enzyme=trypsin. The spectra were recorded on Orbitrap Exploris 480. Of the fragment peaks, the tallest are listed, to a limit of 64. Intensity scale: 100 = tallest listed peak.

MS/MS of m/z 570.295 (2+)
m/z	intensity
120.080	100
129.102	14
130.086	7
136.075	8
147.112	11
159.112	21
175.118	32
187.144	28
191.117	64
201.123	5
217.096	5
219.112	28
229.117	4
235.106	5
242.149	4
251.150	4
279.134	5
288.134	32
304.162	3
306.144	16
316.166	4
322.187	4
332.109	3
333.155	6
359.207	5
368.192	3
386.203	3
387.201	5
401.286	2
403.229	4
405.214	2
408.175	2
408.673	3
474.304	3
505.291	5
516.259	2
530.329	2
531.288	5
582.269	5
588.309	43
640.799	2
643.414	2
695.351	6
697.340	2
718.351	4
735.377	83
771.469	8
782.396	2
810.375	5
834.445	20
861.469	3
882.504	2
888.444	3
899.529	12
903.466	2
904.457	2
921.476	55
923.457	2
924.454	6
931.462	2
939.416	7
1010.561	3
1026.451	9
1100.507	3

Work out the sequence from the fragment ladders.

Precursor m/z 570.295, charge 2+, neutral mass 1138.575 Da.

Series: y; read from: C-terminus; start: water plus a proton (19.018):
y1 175.118: +156.100 = R
y2 304.162: +129.044 = E
y3 403.229: +99.067 = V
y4 531.288: +128.059 = Q
y5 588.309: +57.021 = G
y6 735.377: +147.068 = F
y7 834.445: +99.068 = V
y8 921.476: +87.031 = S
From the end of the y ladder to the whole peptide (MH+): 218.11 = a mass that would fit A + F

b ladder from the N-terminus, baseline proton = 1.007:
b2 219.112: +218.105 = a mass that would fit A + F
b3 306.144: +87.032 = S
b4 405.214: +99.070 = V

These singly charged ions give only part of the sequence: {218.105}SVFGQVER.

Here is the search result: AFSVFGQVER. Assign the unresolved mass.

- AF: calculated 218.106, observed 218.105
Its calculated mass is 1138.577 Da, and the precursor gives 1138.575.

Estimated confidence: high
Marked peaks: y1 = 175.118, y2 = 304.162, y3 = 403.229, y4 = 531.288, y5 = 588.309, y6 = 735.377, y6 2+ = 368.192, y7 = 834.445, y8 = 921.476, b2 = 219.112, b3 = 306.144, b4 = 405.214, y3-NH3 = 386.203, y6-NH3 = 718.351, y8-H2O = 903.466, y8-NH3 = 904.457, b3-H2O = 288.134, b4-H2O = 387.201, a2 = 191.117, VE-CO internal = 201.123, FS-H2O internal = 217.096, VE internal = 229.117, FS internal = 235.106, FGQ internal = 333.155, imm. F = 120.080